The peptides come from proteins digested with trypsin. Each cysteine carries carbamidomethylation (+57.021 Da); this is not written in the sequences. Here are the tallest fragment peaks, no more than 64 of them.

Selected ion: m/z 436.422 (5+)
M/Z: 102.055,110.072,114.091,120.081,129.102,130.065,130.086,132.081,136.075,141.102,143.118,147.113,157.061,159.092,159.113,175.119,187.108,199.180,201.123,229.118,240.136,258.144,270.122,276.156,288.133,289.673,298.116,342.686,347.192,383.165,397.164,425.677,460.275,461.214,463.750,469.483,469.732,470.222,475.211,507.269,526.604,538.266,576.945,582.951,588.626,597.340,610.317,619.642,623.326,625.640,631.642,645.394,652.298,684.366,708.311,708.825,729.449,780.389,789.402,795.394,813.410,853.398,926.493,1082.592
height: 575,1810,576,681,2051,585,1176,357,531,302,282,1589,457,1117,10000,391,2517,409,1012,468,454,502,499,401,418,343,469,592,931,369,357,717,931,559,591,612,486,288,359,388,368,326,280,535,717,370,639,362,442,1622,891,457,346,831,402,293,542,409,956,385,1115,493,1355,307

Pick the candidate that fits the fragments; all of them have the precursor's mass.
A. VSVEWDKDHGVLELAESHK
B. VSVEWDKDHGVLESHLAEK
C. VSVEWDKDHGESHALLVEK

Answer: B

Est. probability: 99%
What each peak is:
y1	147.113
y2	276.156
y3	347.192
y4	460.275
y5	597.340
y6	684.366
y6++	342.686
y7	813.410
y8	926.493
y8++	463.750
y10	1082.592
y14++	789.402
y14+++	526.604
y15+++	588.626
y16+++	631.642
b2	187.108
y1-H2O	129.102
y1-NH3	130.086
y2-H2O	258.144
y7-H2O	795.394
y14-H2O++	780.389
a2	159.113
VE-CO internal	201.123
VE internal	229.118
E immonium	102.055
H immonium	110.072
W immonium	159.092